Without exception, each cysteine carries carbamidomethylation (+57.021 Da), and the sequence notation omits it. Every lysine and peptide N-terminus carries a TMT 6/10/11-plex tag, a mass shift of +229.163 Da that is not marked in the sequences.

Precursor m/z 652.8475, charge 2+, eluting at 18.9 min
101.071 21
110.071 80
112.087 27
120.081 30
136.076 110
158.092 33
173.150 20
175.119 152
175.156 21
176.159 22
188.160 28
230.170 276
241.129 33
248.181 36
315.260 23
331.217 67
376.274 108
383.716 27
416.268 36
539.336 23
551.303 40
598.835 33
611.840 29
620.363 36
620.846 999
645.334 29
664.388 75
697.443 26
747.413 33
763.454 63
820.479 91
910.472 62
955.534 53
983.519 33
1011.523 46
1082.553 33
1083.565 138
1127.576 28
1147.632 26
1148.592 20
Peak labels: 620.846 = precursor-CH4SO++, 230.170 = whole tag, 175.119 = y1+, 136.076 = imm. Y, 820.479 = b6+, 664.388 = b4+, 331.217 = b1+, 763.454 = b5+, 910.472 = y8-CH4SO+, 551.303 = b3+, 158.092 = y1-NH3+, 747.413 = y7-CH4SO+, 112.087 = imm. R-NH3
First choice: TYGLVGYM[Oxidation]R, almost certain
Modified residues: oxidation on M8
Molecular formula: C56[13C]4H94N13[15N]O16S
Calculated monoisotopic mass: 1303.6797 Da
Precursor mass error: +0.5 ppm
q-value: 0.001
Neutral mass: 1303.680 Da

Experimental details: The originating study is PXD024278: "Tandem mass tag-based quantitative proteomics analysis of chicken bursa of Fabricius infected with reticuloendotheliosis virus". The specimen is from Gallus gallus. Sample conditions: strain: specific-pathogen-free chicken; material: bursa of Fabricius; fraction: 5. Protein digestion was performed with trypsin. The spectra come from Q Exactive Plus, and fragmentation was by HCD.